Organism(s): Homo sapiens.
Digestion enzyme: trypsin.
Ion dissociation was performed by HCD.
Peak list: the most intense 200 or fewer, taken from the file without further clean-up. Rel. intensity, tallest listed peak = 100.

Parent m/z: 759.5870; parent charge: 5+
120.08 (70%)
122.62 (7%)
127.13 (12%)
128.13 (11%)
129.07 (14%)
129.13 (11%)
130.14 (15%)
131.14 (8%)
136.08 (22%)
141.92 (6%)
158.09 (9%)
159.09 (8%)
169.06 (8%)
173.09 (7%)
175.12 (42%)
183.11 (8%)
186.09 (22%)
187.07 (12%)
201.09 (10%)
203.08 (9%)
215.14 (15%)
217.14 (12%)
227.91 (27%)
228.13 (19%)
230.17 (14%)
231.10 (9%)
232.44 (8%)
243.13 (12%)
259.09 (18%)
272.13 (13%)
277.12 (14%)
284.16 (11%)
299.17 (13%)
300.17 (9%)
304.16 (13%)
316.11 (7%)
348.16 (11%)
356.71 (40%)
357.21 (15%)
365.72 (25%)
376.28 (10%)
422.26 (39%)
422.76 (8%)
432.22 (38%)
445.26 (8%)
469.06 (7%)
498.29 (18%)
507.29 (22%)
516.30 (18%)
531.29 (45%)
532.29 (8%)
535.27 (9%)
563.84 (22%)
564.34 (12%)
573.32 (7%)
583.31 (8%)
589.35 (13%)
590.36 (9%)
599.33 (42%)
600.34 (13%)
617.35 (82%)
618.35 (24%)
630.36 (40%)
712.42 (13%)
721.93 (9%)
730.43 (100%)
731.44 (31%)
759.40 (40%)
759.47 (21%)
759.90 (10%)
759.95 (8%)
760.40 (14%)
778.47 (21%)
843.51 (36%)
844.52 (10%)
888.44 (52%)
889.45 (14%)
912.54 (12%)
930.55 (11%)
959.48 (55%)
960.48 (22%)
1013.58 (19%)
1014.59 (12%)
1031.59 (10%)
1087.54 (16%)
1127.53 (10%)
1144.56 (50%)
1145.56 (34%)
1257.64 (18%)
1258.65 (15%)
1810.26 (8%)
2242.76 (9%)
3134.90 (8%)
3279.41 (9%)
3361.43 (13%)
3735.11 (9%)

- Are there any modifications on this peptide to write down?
  Affirmative: a TMT 6/10/11-plex tag on the N-terminus.

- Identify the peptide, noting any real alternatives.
  [TMT6plex]-ASGATILSTLANLEGEETFEAAMLGQAEEVVQER 99%

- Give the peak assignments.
    175.12 y1
  304.16 y2
  432.22 y3
  531.29 y4
  630.36 y5
  888.44 y7
  959.48 y8
  1087.54 y9
  1144.56 y10
  1257.64 y11
  445.26 b3
  516.30 b4
  617.35 b5
  730.43 b6
  843.51 b7
  930.55 b8
  1031.59 b9
  158.09 y1-NH3
  535.27 y9-H2O^2+
  1127.53 y10-NH3
  498.29 b4-H2O
  599.33 b5-H2O
  712.42 b6-H2O
  912.54 b8-H2O
  1013.58 b9-H2O
  589.35 a5
  129.07 GA internal
  169.06 EG-H2O internal
  173.09 AT internal
  186.09 AN internal
  187.07 EG internal
  201.09 EA internal
  203.08 AM internal
  215.14 TI internal
  228.13 NL internal
  231.10 ET internal
  243.13 LE internal
  259.09 EE internal
  272.13 EAA internal
  277.12 FE internal
  299.17 LAN internal
  316.11 EGE internal
  348.16 FEA internal
  120.08 F immonium
  230.17 whole tag
  127.13 reporter
  128.13 reporter
  129.13 reporter
  130.14 reporter
  131.14 reporter
  532.29 y4 iso1
  590.36 a5 iso1
  600.34 b5-H2O iso1
  618.35 b5 iso1
  731.44 b6 iso1
  844.52 b7 iso1
  889.45 y7 iso1
  960.48 y8 iso1
  1014.59 b9-H2O iso1
  1145.56 y10 iso1
  1258.65 y11 iso1

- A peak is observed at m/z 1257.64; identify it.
  The ion observed at m/z 1257.64 is y11. It represents the last 11 residues (LGQAEEVVQER), charge 1+.